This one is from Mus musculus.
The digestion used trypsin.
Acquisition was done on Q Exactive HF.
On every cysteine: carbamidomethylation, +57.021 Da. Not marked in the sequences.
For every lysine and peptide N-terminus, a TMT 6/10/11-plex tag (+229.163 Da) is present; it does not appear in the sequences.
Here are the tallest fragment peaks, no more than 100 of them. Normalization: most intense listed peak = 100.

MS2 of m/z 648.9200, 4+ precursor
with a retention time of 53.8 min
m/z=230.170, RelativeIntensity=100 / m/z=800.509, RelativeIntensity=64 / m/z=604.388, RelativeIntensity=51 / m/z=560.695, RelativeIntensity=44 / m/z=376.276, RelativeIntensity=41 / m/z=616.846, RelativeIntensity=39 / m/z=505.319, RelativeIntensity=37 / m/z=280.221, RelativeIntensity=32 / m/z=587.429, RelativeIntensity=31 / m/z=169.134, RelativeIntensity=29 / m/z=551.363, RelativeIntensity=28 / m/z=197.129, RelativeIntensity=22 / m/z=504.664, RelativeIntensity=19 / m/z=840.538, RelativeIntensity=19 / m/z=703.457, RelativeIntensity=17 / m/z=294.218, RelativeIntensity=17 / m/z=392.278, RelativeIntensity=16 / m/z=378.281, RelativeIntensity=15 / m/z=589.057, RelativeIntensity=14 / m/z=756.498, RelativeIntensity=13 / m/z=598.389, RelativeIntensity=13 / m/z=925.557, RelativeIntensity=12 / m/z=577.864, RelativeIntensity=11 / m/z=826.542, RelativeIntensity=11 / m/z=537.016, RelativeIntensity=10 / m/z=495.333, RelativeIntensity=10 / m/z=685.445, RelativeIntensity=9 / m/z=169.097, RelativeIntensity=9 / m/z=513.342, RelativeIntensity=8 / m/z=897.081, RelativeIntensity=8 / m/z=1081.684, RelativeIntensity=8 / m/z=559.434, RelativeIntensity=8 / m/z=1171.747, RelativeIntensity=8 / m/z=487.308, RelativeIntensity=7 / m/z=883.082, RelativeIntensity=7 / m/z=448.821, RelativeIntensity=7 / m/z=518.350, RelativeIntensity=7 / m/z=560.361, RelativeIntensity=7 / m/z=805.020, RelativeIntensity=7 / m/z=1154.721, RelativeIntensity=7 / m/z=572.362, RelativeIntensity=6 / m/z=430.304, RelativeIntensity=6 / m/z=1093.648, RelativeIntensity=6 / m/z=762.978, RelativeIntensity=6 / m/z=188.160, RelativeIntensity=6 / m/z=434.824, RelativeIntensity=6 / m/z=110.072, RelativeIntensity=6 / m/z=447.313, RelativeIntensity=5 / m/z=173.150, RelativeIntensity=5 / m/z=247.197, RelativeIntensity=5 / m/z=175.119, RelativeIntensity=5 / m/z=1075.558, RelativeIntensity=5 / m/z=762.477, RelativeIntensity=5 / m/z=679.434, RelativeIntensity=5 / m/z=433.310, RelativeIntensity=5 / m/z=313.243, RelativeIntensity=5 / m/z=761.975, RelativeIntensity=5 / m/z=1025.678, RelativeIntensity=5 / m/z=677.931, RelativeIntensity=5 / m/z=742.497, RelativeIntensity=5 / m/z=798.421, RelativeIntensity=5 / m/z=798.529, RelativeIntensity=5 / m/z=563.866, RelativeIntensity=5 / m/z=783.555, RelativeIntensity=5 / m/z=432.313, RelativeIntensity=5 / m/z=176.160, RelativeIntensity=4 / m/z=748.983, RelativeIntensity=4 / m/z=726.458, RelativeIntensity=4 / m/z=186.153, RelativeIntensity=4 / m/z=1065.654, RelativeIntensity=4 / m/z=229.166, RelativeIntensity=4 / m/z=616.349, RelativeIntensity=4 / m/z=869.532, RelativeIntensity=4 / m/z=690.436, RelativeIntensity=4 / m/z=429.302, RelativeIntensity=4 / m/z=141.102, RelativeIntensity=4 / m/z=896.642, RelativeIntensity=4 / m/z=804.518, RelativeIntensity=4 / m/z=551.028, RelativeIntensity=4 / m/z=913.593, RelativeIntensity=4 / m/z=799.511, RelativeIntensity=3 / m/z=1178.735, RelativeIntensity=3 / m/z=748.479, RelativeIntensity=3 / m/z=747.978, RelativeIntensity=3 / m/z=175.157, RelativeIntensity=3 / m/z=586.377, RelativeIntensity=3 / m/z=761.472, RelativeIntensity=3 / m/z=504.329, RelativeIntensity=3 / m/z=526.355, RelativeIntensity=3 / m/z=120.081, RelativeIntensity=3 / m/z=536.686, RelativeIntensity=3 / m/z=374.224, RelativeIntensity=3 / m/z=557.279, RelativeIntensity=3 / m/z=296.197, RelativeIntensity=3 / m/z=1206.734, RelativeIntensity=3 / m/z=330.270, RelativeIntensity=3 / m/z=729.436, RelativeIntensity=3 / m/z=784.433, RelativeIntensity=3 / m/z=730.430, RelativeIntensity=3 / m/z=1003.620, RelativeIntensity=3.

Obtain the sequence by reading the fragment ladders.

Converting the precursor at m/z 648.9200 (4+) to neutral mass gives 2591.651 Da.

Starting from water plus a proton (19.018), the y series reads from the C-terminus:
y1 376.276: +357.258 = K(+229.16)
y2 505.319: +129.043 = E
y3 604.388: +99.069 = V
y4 703.457: +99.069 = V
y5 800.509: +97.052 = P
y6 913.593: +113.084 = L/I
y8 1081.684: +168.091 = maybe A + P; order not shown
From the final y ion to the whole peptide (MH+): 1510.97 = an open gap

b fragments, read from the N-terminus, starting with one proton (1.007):
b1 587.429: +586.422 = K(+229.16) with the terminal +229.16
b3 783.555: +196.126 = maybe P + V; order not shown
b4 896.642: +113.087 = L/I
b5 1025.678: +129.036 = E
b6 1154.721: +129.043 = E

b 1154.721 plus y 1081.684 differs from the neutral mass plus two protons by 357.26 = K(+229.16)

That gives K<196.126>LEEK<168.091>LPVVEK; these steps do not settle the rest. L = Leu or Ile.

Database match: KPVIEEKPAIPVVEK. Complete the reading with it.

The gap of 196.126 is PV, calculated 196.121.
The gap of 168.091 is PA, calculated 168.090.
Peptide mass: 2591.644 Da (calculated).

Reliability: secure
Annotated peaks: 141.102 = int(PA-CO), 169.097 = int(PA), 169.134 = int(PV-CO), 197.129 = int(PV), 230.170 = intact tag, 294.218 = b1^2+, 296.197 = int(PVV), 376.276 = y1, 392.278 = b3^2+, 448.821 = b4^2+, 487.308 = y2-H2O, 504.664 = b7^3+, 505.319 = y2, 513.342 = b5^2+, 526.355 = int(KPA), 537.016 = b8^3+, 559.434 = a1, 560.695 = b9^3+, 577.864 = b6^2+, 586.377 = y3-H2O, 587.429 = b1, 598.389 = b10^3+, 604.388 = y3, 616.349 = int(EEK), 685.445 = y4-H2O, 703.457 = y4, 729.436 = int(IEEK), 747.978 = b7-NH3^2+, 748.479 = b7-NH3^2+ 13C, 748.983 = b7-NH3^2+ 13C2, 756.498 = b7^2+, 783.555 = b3, 800.509 = y5, 805.020 = b8^2+, 840.538 = b9^2+, 896.642 = b4, 897.081 = b10^2+, 913.593 = y6, 925.557 = int(PVIEEK), 1003.620 = y14^2+, 1025.678 = b5, 1081.684 = y8, 1154.721 = b6